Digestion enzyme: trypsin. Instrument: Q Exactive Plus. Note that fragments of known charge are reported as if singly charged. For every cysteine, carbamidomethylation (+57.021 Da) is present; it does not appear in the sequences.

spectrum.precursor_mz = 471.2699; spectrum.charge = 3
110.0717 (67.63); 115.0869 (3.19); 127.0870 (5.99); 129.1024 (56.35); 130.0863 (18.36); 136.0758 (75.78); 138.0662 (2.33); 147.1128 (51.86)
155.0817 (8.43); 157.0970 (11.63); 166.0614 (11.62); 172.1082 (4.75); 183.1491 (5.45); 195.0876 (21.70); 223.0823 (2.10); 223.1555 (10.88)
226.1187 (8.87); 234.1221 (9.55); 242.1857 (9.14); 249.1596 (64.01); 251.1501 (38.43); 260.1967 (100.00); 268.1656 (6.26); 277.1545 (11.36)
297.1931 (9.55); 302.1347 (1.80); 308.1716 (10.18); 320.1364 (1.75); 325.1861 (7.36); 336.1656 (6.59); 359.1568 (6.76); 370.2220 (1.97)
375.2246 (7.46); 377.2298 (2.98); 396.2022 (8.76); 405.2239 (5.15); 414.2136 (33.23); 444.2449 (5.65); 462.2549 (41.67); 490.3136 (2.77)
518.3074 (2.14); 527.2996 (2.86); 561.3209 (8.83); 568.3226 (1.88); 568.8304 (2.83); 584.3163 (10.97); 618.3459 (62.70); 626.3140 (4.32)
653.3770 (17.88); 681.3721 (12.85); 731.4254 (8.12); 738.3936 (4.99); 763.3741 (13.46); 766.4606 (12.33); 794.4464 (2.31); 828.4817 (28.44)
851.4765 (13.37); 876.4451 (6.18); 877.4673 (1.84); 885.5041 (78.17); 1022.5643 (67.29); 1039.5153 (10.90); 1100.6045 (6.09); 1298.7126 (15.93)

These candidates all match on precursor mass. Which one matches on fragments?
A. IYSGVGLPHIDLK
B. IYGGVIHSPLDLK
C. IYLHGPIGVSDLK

Candidate C.

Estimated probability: 99%
Fragment assignments: y1+ 147.1128, y2+ 260.1967, y3+ 375.2246, y4+ 462.2549, y5+ 561.3209, y6+ 618.3459, y7+ 731.4254, y8+ 828.4817, y9+ 885.5041, y10+ 1022.5643, y11++ 568.3226, y12+ 1298.7126, b2+ 277.1545, b4+ 527.2996, b5+ 584.3163, b6+ 681.3721, b7+ 794.4464, b8+ 851.4765, y1-H2O+ 129.1024, y1-NH3+ 130.0863, y2-H2O+ 242.1857, y4-H2O+ 444.2449, a2+ 249.1596, a6+ 653.3770, a7+ 766.4606, int. GP-CO 127.0870, int. GP 155.0817, int. GV 157.0970, int. HG 195.0876, int. LH-CO 223.1555, int. LH 251.1501, int. GPI 268.1656, int. VSD 302.1347, int. LHG 308.1716, int. GPIG 325.1861, int. GVSD 359.1568, int. LHGP 405.2239, int. YLH 414.2136, immonium H 110.0717, immonium Y 136.0758